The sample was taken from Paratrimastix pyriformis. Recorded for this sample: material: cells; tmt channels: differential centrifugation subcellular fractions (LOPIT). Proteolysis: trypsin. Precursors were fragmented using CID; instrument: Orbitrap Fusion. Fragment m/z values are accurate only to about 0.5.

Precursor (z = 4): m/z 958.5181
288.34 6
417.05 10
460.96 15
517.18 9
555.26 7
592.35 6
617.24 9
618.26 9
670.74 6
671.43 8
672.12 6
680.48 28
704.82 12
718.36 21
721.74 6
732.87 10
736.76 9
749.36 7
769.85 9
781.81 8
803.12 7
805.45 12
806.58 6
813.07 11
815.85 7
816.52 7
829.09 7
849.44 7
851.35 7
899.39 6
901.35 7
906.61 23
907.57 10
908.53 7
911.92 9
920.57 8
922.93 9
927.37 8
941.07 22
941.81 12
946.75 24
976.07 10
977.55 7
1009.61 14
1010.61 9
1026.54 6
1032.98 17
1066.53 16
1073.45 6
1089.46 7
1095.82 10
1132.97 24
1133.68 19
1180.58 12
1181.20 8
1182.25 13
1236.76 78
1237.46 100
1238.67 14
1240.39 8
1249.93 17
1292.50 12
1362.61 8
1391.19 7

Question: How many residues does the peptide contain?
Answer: Residues: 33.

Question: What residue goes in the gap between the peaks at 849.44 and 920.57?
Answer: gap=71.13; residue=alanine (A); residue mass=71.04

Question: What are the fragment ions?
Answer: 288.34 y2, 417.05 y3, 460.96 b6^2+, 617.24 y5, 680.48 y13^2+, 718.36 y6, 805.45 y7, 806.58 y7 isotope, 849.44 b5, 906.61 y8, 907.57 y8 isotope, 920.57 b6, 977.55 y9, 1180.58 b19^2+, 1236.76 b20^2+

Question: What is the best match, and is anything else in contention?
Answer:
1. [TMT6plex]-TYLNQALTDPNAVALYHMLLPATLATSTSLEIR, probability 0.99

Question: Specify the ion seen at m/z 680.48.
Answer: The peak at m/z 680.48 comes from y13^2+, that is, the last 13 residues (PATLATSTSLEIR), charge 2+.

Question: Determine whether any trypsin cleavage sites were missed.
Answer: No missed cleavages.

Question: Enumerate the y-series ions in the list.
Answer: y2, y3, y5, y6, y7, y8, y9 and y13.